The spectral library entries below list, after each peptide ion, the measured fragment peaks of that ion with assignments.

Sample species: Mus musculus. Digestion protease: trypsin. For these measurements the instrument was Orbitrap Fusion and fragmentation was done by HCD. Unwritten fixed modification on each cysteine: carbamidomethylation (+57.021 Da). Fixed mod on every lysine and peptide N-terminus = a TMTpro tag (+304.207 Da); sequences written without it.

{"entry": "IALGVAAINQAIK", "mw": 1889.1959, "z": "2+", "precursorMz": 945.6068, "x": [107.181, 110.072, 116.517, 118.869, 120.081, 136.799, 143.660, 149.491, 149.500, 149.508, 149.517, 149.526, 149.535, 149.544, 149.553, 149.564, 149.575, 149.584, 149.593, 149.603, 149.612, 149.621, 167.081, 169.134, 173.495, 175.120, 197.129, 208.406, 230.171, 238.118, 244.095, 249.156, 263.805, 305.216, 390.305, 400.217, 404.286, 418.300, 440.729, 451.322, 456.759, 489.337, 490.264, 546.806, 548.554, 564.406, 602.421, 659.444, 670.859, 680.361, 747.407, 758.515, 811.405, 829.547, 900.590, 1013.669, 1053.429, 1086.522, 1234.654, 1282.493, 1568.518, 1588.371, 1762.309, 1848.383], "intensity": [8, 12, 7, 8, 10, 8, 9, 9, 9, 9, 15, 13, 17, 35, 45, 100, 50, 34, 22, 12, 17, 10, 11, 14, 20, 20, 18, 11, 26, 19, 11, 11, 12, 39, 23, 23, 13, 39, 17, 85, 16, 30, 35, 16, 14, 31, 22, 21, 21, 32, 15, 15, 33, 29, 26, 16, 16, 14, 18, 17, 15, 16, 14, 20], "ion": ["", "", "", "", "", "", "", "", "", "", "", "", "", "", "", "", "", "", "", "", "", "", "", "", "", "", "", "", "", "", "", "", "", "whole tag", "a(1)", "", "", "b(1)", "", "y(1)", "", "b(2)", "", "", "", "y(2)", "b(3)", "b(4)", "", "", "", "b(5)", "", "b(6)", "b(7)", "b(8)", "", "", "", "", "", "", "", ""]}
Reliability: 99%

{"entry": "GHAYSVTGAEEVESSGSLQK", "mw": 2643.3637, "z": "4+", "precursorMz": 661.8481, "x": [102.055, 110.071, 120.081, 136.076, 145.061, 173.129, 173.499, 194.648, 201.087, 201.123, 214.083, 229.119, 230.171, 241.083, 250.152, 259.093, 281.188, 281.681, 285.670, 305.215, 353.205, 362.237, 367.202, 388.289, 401.713, 410.718, 446.256, 451.247, 451.321, 460.253, 488.199, 499.296, 501.772, 510.776, 530.283, 539.288, 560.810, 561.370, 562.354, 570.333, 574.806, 579.380, 625.328, 639.328, 689.852, 690.354, 692.464, 694.844, 695.345, 703.849, 704.350, 733.396, 753.384, 779.497, 817.906, 820.430, 836.518, 901.488, 915.042, 919.497, 923.547, 1010.586, 1020.547, 1148.605], "intensity": [19, 9, 11, 8, 7, 7, 24, 6, 7, 8, 9, 5, 10, 6, 27, 10, 8, 7, 19, 11, 7, 8, 23, 8, 48, 40, 10, 23, 88, 13, 6, 17, 21, 13, 35, 38, 11, 9, 29, 18, 49, 72, 6, 67, 6, 8, 16, 8, 8, 100, 100, 17, 16, 6, 9, 17, 10, 7, 6, 17, 5, 7, 8, 7], "ion": ["immonium E", "immonium H", "", "immonium Y", "int SG", "int VT-CO", "", "", "int AE", "int VT", "", "int EV", "", "int EE-H2O", "b(2)^2", "int EE", "", "y(2)-NH3^2", "b(3)^2", "whole tag", "", "b(1)", "b(4)^2", "", "b(5)-H2O^2", "b(5)^2", "", "b(6)-H2O^2", "y(1)", "b(6)^2", "", "b(2)", "b(7)-H2O^2", "b(7)^2", "b(8)-H2O^2", "b(8)^2", "", "y(2)-H2O", "y(2)-NH3", "b(3)", "b(9)^2", "y(2)", "", "b(10)^2", "", "", "y(3)", "b(11)-H2O^2", "b(11)-H2O^2 13C", "b(11)^2", "b(11)^2 13C", "b(4)", "b(12)^2", "y(4)", "b(13)^2", "b(5)", "y(5)", "b(6)-H2O", "", "b(6)", "y(6)", "y(7)", "b(7)", "b(9)"]}
Reliability: 99%

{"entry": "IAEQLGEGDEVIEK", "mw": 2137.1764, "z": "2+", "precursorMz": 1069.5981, "x": [136.077, 136.527, 138.056, 140.900, 147.163, 157.065, 173.496, 173.506, 193.458, 198.602, 202.994, 230.172, 232.958, 233.181, 263.867, 272.161, 283.142, 287.318, 305.217, 379.946, 390.306, 418.302, 451.323, 476.917, 476.975, 477.017, 477.050, 489.340, 550.395, 558.714, 580.368, 599.813, 618.383, 621.425, 693.453, 697.960, 746.443, 792.518, 798.398, 842.414, 859.528, 866.531, 879.453, 897.470, 916.549, 921.565, 956.502, 994.591, 1025.516, 1037.562, 1045.592, 1060.594, 1093.617, 1096.570, 1217.644, 1222.647, 1233.097, 1279.671, 1346.679, 1392.770, 1445.752, 1687.892, 1720.899, 1976.084], "intensity": [6, 6, 9, 6, 6, 6, 100, 43, 7, 7, 7, 24, 8, 11, 7, 7, 9, 7, 30, 7, 25, 61, 92, 8, 14, 15, 10, 27, 8, 9, 34, 8, 37, 8, 33, 8, 55, 15, 12, 10, 27, 13, 10, 20, 13, 21, 13, 9, 12, 10, 28, 14, 23, 14, 18, 10, 9, 25, 25, 11, 18, 10, 10, 12], "ion": ["", "", "", "", "", "", "", "", "", "", "", "", "", "", "", "", "", "", "whole tag", "", "a(1)", "b(1)", "y(1)", "", "", "", "", "b(2)", "", "", "y(2)", "", "b(3)", "", "y(3)", "", "b(4)", "y(4)", "", "", "b(5)", "", "", "", "b(6)", "y(5)", "", "", "", "", "b(7)", "prec-H2O^2", "y(7)", "", "b(9)", "y(8)", "", "y(9)", "b(10)", "y(10)", "b(11)", "b(13)", "y(13)", ""]}
Reliability: 99%